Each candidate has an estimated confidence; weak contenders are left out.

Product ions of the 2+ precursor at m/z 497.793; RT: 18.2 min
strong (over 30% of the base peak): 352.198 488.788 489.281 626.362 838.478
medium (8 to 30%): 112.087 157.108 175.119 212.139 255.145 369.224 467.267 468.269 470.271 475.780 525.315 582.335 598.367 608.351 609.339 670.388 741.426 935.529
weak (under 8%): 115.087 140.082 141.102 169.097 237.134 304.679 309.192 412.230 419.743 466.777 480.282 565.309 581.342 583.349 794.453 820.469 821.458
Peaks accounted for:
| m/z | ion |
|---|---|
| 175.119 | y1+ +R |
| 369.224 | y3+ +PP |
| 470.271 | y4+ +T |
| 670.388 | y6+ +SL |
| 741.426 | y7+ +A |
| 838.478 | y8+ +P |
| 419.743 | y8++ |
| 412.230 | b4+ |
| 525.315 | b5+ +L |
| 626.362 | b6+ +T |
| 820.469 | b8+ +PP |
| 157.108 | y1-H2O+ |
| 255.145 | y2-NH3+ |
| 352.198 | y3-NH3+ |
| 821.458 | y8-NH3+ |
| 237.134 | b2-NH3+ |
| 608.351 | b6-H2O+ |
| 609.339 | b6-NH3+ |
| 304.679 | b6-H2O++ |
| 598.367 | a6+ |
| 488.788 | precursor-H2O++ |
| 489.281 | precursor-NH3++ |
| 141.102 | internal PA-CO |
| 169.097 | internal PA |
| 112.087 | Imm-R-NH3 |
Suggested sequence: RPASLTPPR
Estimated confidence: 99%
Modifications: none
Intensity explained: 77%
Cleavages seen: 7 of 8

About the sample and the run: Experimental condition: run type: standard. Fragmented using HCD. No biological sample was used; the peptides were synthesised.